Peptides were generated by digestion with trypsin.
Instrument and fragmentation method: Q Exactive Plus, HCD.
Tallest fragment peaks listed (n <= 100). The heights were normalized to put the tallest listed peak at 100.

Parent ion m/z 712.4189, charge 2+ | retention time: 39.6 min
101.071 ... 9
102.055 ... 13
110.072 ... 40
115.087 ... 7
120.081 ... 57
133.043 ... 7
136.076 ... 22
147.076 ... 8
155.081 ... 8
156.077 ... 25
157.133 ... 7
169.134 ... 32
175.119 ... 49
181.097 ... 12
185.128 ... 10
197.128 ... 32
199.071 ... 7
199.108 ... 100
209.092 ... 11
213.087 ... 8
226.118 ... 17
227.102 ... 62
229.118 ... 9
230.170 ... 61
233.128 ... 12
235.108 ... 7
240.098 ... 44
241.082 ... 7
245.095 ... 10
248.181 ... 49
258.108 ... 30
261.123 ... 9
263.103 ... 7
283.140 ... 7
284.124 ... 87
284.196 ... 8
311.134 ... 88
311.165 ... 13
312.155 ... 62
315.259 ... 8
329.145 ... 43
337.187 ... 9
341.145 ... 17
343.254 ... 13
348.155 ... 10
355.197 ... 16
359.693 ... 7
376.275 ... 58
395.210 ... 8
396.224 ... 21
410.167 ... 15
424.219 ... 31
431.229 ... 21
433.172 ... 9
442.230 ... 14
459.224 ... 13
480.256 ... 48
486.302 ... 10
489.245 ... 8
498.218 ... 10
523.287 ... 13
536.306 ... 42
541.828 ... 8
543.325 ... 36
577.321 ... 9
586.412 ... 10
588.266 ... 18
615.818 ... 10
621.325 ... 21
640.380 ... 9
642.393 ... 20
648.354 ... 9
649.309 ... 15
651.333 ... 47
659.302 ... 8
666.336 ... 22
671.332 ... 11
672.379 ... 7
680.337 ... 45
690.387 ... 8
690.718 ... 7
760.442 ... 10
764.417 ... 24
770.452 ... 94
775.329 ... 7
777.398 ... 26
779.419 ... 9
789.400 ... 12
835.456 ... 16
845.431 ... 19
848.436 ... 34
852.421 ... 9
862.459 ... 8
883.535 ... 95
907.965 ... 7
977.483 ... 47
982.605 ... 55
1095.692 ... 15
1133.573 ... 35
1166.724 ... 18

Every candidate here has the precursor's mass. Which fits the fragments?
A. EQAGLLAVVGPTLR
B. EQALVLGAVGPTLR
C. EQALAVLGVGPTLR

Choice B (EQALVLGAVGPTLR). Matching b and y ions: 8 for A, 12 for B and 10 for C.

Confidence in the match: very high, 99%
Assignments: 101.071 [immonium Q], 102.055 [a1], 175.119 [y1], 240.098 [b2-H2O], 241.082 [b2-NH3], 258.108 [b2], 284.196 [internal ALV], 311.134 [b3-H2O], 329.145 [b3], 355.197 [internal VGPT], 424.219 [b4-H2O], 442.230 [b4], 486.302 [y4], 523.287 [b5-H2O], 543.325 [y5], 642.393 [y6], 770.452 [y8], 883.535 [y9], 982.605 [y10], 1095.692 [y11], 1166.724 [y12]